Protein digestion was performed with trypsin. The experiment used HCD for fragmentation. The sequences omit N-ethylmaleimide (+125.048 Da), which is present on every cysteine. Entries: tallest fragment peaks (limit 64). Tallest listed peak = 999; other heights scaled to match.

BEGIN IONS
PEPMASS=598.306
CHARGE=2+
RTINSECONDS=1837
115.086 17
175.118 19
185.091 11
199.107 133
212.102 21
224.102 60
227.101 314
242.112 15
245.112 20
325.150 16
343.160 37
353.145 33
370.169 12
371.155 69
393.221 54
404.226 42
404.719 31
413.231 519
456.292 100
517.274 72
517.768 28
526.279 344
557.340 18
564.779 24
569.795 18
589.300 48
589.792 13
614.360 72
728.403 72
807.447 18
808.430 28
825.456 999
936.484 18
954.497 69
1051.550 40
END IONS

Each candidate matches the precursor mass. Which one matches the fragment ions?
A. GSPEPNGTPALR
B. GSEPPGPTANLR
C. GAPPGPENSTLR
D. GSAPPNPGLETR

Choice A, GSPEPNGTPALR. Matches among the b and y ions: 13 for A, 8 for B, 2 for C and 4 for D.

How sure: 99%
Fragment assignments: 175.118 [y1], 185.091 [int(SP)], 199.107 [int(TP)], 212.102 [int(PN)], 224.102 [b3-H2O], 227.101 [int(PE)], 242.112 [b3], 343.160 [a4], 353.145 [b4-H2O], 370.169 [int(PNGT)], 371.155 [b4], 404.226 [y8-H2O(2+)], 404.719 [y8-NH3(2+)], 413.231 [y8(2+)], 456.292 [y4], 517.274 [y10-H2O(2+)], 517.768 [y10-NH3(2+)], 526.279 [y10(2+)], 557.340 [y5], 569.795 [y11(2+)], 589.300 [p-H2O(2+)], 589.792 [p-NH3(2+)], 614.360 [y6], 728.403 [y7], 807.447 [y8-H2O], 808.430 [y8-NH3], 825.456 [y8], 936.484 [y9-H2O], 954.497 [y9], 1051.550 [y10]